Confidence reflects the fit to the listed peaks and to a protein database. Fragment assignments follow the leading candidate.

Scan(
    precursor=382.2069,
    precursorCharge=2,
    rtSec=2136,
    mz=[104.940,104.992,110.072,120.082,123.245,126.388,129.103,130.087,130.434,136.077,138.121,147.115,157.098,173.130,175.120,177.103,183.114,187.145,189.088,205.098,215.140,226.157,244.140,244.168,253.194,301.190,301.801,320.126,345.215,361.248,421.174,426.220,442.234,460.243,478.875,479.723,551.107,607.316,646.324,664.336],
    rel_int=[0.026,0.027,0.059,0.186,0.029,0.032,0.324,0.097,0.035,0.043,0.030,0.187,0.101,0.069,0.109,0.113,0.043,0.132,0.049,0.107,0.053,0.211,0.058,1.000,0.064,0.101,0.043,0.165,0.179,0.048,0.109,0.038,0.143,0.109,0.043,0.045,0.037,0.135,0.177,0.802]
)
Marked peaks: 120.08 is imm(F) | 129.10 is a2 | 130.09 is y1-NH3 | 147.12 is y1 | 157.10 is b2 | 177.10 is int. GF-CO | 205.10 is int. GF | 226.16 is y2-H2O | 244.17 is y2 | 320.13 is int. GFD | 345.22 is y3 | 421.17 is int. GFDT | 442.23 is y4-H2O | 460.24 is y4 | 607.32 is y5 | 646.32 is y6-H2O | 664.34 is y6
Interpretation: VGFDTPK
Estimated probability: 99%
Formula: C35H54N8O11
Calculated monoisotopic mass: 762.3912 Da
Observed mass: 762.399 Da

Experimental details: Protease: trypsin. Tandem mass spectra were obtained on Orbitrap Fusion Lumos by means of HCD fragmentation.